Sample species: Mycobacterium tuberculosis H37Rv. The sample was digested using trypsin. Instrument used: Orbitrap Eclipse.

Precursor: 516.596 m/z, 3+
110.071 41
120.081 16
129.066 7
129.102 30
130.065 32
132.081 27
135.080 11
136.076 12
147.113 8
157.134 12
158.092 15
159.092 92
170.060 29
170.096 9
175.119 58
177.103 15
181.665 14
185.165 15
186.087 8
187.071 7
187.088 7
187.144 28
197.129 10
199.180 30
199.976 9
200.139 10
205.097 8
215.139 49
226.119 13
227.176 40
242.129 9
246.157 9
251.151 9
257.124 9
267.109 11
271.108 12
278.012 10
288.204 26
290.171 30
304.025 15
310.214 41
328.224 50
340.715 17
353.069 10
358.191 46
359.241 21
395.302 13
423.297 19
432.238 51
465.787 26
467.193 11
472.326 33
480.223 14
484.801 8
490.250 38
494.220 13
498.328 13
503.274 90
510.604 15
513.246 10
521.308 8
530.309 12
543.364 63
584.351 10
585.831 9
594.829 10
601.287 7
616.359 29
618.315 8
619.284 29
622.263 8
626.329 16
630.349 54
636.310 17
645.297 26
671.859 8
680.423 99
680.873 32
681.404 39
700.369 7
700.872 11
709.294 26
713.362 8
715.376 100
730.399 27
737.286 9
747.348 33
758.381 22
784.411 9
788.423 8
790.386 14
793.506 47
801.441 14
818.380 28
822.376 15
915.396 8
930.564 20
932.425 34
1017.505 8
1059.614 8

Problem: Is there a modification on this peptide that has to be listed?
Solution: No, none.

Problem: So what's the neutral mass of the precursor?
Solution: By the relation M = (m/z − 1.00728) × 3, M is 1546.766 Da.

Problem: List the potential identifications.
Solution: ARFDEQANIAWAR, 99%

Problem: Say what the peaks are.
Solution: {"imm. F": 120.081, "y1-NH3": 158.092, "imm. W": 159.092, "y1": 175.119, "y2": 246.157, "b3-NH3": 358.191, "y3": 432.238, "b4": 490.250, "y4": 503.274, "y5": 616.359, "b5": 619.284, "y6-NH3": 713.362, "y6": 730.399, "b6": 747.348, "y7-NH3": 784.411, "a7": 790.386, "y7": 801.441, "b7": 818.380, "b8-NH3": 915.396, "b8": 932.425}
Another precursor seems to contribute: WTAEEHLHAIALR/3 at m/z 516.28, with y2 288.204, y3 359.241, y4 472.326, y5 543.364, y6 680.423, y7 793.506, y8 930.564, y9 1059.614